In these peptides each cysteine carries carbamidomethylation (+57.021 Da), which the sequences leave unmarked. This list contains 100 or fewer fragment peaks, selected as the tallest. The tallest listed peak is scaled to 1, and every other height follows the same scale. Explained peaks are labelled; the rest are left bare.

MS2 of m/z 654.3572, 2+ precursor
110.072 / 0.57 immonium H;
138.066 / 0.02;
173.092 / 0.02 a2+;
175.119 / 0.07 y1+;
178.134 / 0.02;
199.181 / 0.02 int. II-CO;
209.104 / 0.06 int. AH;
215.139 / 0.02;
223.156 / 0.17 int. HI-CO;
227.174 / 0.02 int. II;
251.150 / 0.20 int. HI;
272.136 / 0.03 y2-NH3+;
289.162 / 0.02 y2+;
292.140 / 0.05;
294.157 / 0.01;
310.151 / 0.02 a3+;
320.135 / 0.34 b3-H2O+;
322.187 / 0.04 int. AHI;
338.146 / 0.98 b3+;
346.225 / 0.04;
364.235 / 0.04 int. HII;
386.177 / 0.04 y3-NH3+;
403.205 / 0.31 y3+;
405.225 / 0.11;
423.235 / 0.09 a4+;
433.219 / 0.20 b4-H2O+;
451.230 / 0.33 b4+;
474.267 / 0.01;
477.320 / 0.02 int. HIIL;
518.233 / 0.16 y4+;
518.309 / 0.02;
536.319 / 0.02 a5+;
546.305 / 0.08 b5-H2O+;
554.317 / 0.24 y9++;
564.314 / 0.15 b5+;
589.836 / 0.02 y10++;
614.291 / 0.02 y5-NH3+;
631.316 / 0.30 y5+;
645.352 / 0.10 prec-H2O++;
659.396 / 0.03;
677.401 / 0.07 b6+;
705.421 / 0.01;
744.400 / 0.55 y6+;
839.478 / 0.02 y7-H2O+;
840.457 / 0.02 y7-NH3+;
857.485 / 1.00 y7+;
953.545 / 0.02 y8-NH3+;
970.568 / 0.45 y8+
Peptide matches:
1) EAHIILLDNNR 0.99
PTMs: none | Theoretical neutral mass: 1306.6993 Da | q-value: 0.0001 | Residues the ladder does not order: none

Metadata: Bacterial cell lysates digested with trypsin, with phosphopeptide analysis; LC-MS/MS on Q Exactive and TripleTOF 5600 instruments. Sample details: organism: Helicobacter pylori. The protease here was trypsin.